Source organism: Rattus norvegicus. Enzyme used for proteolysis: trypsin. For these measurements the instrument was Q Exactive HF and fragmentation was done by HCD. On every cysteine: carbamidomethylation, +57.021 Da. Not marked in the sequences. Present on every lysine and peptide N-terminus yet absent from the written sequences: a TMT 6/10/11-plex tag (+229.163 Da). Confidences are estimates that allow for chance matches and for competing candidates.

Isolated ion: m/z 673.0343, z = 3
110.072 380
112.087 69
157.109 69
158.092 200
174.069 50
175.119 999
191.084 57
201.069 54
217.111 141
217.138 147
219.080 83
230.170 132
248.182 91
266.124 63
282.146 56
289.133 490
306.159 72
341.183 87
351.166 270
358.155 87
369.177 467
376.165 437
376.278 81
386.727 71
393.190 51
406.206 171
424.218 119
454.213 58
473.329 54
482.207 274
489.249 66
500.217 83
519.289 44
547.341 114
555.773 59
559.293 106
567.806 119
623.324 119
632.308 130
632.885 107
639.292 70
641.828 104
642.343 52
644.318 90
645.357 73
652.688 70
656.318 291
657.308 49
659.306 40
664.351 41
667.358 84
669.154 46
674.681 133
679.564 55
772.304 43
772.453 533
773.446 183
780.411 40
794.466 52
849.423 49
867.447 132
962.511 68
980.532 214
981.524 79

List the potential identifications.
QSTAYSLHQPQGNK (firm, 99%)

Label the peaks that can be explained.
H immonium at 110.072 | intact tag at 230.170 | y1 at 376.278 | y5^2+ at 386.727 | y7^2+ at 519.289 | y3 at 547.341 | b8^2+ at 559.293 | b9^2+ at 623.324 | prec-NH3^3+ at 667.358 | y5 at 772.453 | b5 at 780.411 | b6-H2O at 849.423 | b6 at 867.447 | b7-H2O at 962.511 | b7 at 980.532

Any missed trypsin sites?
No missed cleavages.

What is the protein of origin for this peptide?
ArfGAP with SH3 domain, ankyrin repeat and PH domain 2 (Asap2, A0A8I6GLF1), residues 292 to 305.

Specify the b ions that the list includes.
b5, b6, b7, b8 and b9.